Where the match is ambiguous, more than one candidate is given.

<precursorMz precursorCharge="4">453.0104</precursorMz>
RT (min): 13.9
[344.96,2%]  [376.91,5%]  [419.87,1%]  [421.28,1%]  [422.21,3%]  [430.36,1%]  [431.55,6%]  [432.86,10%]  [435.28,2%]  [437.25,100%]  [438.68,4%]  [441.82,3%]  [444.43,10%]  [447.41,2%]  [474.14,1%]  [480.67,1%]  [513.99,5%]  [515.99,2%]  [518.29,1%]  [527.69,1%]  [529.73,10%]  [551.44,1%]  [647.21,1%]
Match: (tmt)-ATNSPK(tmt)PHM(ox)VPR (probable)
Elemental formula: C73[13C]8H135N21[15N]2O21S
Share of listed intensity explained: 9%
Protein match: Ankyrin repeat domain-containing protein 17 (ANKRD17, O75179)
Protein positions: 1937-1948
Protein's organism: Homo sapiens
Precursor neutral mass: 1808.012 Da
Stretches of unproven order: A1-K6, P7-R12
Peak identities:
ion	m/z
y6 2+	376.91
b6 2+	529.73

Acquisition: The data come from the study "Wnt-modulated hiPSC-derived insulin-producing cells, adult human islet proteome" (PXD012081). Organism: Homo sapiens. Sample conditions: run type: fraction series; material: hiPSC-derived pancreatic endocrine cells and adult pancreatic islets (mixed in TMT pool); extract: basic pH reversed-phase peptide fraction. The proteins were cleaved with trypsin. The spectra come from Orbitrap Fusion, and fragmentation was by CID. The fragment scans are low resolution (about ±0.5 m/z).